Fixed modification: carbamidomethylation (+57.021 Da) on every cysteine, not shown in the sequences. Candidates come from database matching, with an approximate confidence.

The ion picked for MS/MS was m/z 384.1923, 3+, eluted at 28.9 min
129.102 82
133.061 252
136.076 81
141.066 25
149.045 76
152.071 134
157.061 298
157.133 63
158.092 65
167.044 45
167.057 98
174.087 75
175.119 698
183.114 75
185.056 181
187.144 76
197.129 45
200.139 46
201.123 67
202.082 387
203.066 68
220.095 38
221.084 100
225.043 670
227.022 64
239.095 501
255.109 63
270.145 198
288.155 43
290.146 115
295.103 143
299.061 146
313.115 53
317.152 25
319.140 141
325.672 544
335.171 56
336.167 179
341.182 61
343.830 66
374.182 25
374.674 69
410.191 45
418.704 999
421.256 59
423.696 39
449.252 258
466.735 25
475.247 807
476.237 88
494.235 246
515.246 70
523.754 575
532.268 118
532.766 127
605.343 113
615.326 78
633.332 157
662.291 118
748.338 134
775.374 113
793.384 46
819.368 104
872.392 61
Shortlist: {"SNLADRGFDR": "99%"}
Elemental formula: C47H75N17O17; Mass error: +2.1 ppm; Species: Homo sapiens; Neutral mass: 1149.555 Da
Ion assignments: y1-17 at 158.092; a2 at 174.087; y1 at 175.119; b2-17 at 185.056; b2 at 202.082; y2 at 290.146; y5^2 at 325.672; y6-18^2 at 374.182; y6-17^2 at 374.674; y7-17^2 at 410.191; y7^2 at 418.704; y8-17^2 at 466.735; y8^2 at 475.247; y4 at 494.235; y9-17^2 at 523.754; y9^2 at 532.268; y9^2 isotope at 532.766; y6-17 at 748.338; y7-17 at 819.368

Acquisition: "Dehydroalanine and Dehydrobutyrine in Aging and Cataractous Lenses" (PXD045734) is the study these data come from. The material is from Homo sapiens. Conditions of this sample: material: lens fiber cells; extract: urea-insoluble fraction; lens region: inner nucleus. Proteins were proteolysed with trypsin. Precursors were fragmented using HCD; instrument: Q Exactive.